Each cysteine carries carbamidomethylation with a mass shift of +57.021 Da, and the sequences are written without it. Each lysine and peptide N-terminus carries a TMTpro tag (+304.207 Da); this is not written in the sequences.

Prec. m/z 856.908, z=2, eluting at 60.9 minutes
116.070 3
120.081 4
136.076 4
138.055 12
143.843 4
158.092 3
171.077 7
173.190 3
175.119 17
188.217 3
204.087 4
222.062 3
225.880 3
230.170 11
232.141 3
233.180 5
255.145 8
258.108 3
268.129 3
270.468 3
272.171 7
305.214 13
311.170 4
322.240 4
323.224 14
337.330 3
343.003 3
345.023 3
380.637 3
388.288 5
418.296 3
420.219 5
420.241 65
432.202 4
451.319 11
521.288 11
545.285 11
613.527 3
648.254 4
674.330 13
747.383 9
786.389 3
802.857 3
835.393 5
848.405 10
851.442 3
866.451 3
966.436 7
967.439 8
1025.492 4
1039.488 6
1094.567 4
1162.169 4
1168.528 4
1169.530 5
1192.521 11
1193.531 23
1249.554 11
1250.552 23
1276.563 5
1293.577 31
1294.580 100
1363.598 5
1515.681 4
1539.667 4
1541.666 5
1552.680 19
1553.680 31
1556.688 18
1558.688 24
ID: N(deam)TPEYEELCPR 99%
Modifications: deamidation on N1 | Formula: C67[13C]7H114N16[15N]2O26S | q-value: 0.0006 | Organism: Homo sapiens | Observed mass: 1711.801 Da | Residues whose order the peaks leave open: P3-E4, Y5-E6
Fragment annotation: [(175.119, "y1"), (272.171, "y2"), (432.202, "y3"), (545.285, "y4"), (674.330, "y5"), (966.436, "y7"), (1192.521, "y9"), (1293.577, "y10"), (420.241, "b1"), (521.288, "b2"), (747.383, "b4"), (1039.488, "b6"), (1168.528, "b7"), (158.092, "y1-NH3"), (255.145, "y2-NH3"), (648.254, "internal PEYEE"), (136.076, "imm. Y"), (305.214, "tag ion"), (967.439, "y7 isotope"), (1169.530, "b7 isotope")]

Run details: The sample comes from Homo sapiens. Digested with trypsin. Acquired on Orbitrap Exploris 480 with HCD.